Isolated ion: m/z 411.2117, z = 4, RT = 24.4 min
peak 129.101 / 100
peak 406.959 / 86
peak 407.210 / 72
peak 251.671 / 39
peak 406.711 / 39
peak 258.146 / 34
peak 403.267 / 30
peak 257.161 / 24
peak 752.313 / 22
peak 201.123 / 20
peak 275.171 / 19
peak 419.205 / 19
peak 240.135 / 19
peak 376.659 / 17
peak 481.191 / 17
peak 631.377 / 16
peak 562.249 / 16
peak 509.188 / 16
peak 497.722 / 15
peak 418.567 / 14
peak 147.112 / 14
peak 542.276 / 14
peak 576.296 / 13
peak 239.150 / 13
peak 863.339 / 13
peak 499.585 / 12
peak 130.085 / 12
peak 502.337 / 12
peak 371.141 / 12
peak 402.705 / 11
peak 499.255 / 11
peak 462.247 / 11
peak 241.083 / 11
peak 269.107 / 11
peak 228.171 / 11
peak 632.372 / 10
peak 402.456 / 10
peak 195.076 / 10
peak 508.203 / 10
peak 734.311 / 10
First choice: QEMHKDLEEVKQK
Probability: 99%
Other candidates: none
Formula: C69H116N20O24S; Intensity explained: 70%; Bond coverage: 7 of 12; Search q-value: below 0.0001; From protein: Apolipoprotein A-I (APOA1, P15497); Position in protein: 107-119; Taxon: Bos taurus; Observed mass: 1640.818 Da
Fragment ions: 129.101 (y1-18) | 130.085 (y1-17) | 147.112 (y1) | 228.171 (internal VK) | 241.083 (b2-17) | 251.671 (y4^2+) | 257.161 (y2-18) | 258.146 (y2-17) | 269.107 (internal MH) | 275.171 (y2) | 371.141 (b3-18) | 376.659 (b6-17^2+) | 403.267 (y3) | 406.711 (prec-18^4+) | 406.959 (prec-17^4+) | 407.210 (prec-17^4+ isotope) | 418.567 (y10^3+) | 462.247 (y11^3+) | 497.722 (b8-17^2+) | 502.337 (y4) | 508.203 (b4-18) | 631.377 (y5)

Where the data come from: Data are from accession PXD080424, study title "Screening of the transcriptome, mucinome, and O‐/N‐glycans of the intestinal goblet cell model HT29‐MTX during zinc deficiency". The biological source of the sample is Homo sapiens. The study asks how zinc deficiency changes the secreted mucin O-glycoproteome (mucinome) of the human goblet cell model HT29-MTX. Cells were grown under zinc deficient, zinc adequate and control conditions in biological triplicates, and mucins in the culture supernatant (plus one cell lysate) were enriched and analysed by glycoproteomics. Cleavage enzyme: trypsin. The peptide ions were fragmented by HCD; the mass spectrometer was Orbitrap Eclipse.